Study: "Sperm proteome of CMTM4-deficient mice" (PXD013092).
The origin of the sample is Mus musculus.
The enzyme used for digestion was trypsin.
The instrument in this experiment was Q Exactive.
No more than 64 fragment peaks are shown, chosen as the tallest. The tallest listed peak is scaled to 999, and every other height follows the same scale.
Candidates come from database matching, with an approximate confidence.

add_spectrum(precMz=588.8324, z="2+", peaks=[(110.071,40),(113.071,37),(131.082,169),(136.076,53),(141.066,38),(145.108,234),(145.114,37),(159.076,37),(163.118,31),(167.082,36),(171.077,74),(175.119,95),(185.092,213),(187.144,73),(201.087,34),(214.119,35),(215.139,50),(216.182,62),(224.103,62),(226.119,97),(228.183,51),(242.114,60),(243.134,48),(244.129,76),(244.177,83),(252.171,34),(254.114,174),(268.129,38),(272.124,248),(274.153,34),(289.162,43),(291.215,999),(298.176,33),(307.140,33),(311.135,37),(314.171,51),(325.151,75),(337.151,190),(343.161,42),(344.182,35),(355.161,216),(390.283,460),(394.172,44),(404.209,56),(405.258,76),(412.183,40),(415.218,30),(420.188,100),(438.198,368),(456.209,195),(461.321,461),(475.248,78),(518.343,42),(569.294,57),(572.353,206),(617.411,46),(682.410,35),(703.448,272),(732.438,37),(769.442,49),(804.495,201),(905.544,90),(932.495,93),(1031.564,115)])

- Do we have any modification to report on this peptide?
  Yep: acetylation on the N-terminus and an iTRAQ 4-plex tag on K10.

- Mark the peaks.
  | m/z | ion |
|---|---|
| 291.215 | y1+ +K(itraq4) |
| 390.283 | y2+ +V |
| 461.321 | y3+ +A |
| 703.448 | y5+ +IE |
| 804.495 | y6+ +T |
| 905.544 | y7+ +T |
| 171.077 | b2+ +(ac)-AG |
| 272.124 | b3+ +T |
| 572.353 | y4-H2O+ |
| 254.114 | b3-H2O+ |
| 355.161 | b4-H2O+ |
| 456.209 | b5-H2O+ |
| 569.294 | b6-H2O+ |
| 244.129 | a3+ |
| 131.082 | internal-GT-CO |
| 141.066 | internal-GT-H2O |
| 159.076 | internal-GT |
| 187.144 | internal-TI-CO |
| 201.087 | internal-EA |
| 215.139 | internal-TI |
| 243.134 | internal-IE |
| 314.171 | internal-IEA |
| 344.182 | internal-TIE |
| 415.218 | internal-TIEA |
| 145.108 | tag ion |

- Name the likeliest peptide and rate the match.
  1. (ac)-AGTTTIEAVK(itraq4) (high, 99%)